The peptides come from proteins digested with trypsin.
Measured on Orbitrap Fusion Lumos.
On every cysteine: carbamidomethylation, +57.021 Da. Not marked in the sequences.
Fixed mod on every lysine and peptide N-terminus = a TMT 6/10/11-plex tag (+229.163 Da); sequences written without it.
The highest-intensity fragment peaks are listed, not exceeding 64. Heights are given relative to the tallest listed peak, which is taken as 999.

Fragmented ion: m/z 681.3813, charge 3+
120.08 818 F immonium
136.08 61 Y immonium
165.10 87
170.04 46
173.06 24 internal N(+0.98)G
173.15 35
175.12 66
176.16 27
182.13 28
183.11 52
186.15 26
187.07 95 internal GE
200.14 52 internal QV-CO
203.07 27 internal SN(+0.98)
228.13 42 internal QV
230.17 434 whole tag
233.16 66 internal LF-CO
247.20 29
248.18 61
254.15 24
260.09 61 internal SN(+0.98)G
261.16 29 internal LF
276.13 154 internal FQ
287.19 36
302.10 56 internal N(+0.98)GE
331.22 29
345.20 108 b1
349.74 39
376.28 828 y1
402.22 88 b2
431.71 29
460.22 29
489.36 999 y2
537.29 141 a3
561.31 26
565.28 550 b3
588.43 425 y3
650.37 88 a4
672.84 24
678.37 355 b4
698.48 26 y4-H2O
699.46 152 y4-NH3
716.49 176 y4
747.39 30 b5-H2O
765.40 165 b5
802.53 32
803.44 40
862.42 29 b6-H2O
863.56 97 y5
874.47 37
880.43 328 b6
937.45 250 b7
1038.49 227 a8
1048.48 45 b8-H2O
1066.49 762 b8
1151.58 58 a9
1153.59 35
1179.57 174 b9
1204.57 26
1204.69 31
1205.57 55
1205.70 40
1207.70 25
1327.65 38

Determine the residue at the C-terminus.
Lysine [K].

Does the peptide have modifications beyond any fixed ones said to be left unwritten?
The answer is yes: deamidation on N6.

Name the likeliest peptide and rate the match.
- DGYISN(+0.98)GELFQVLK 0.99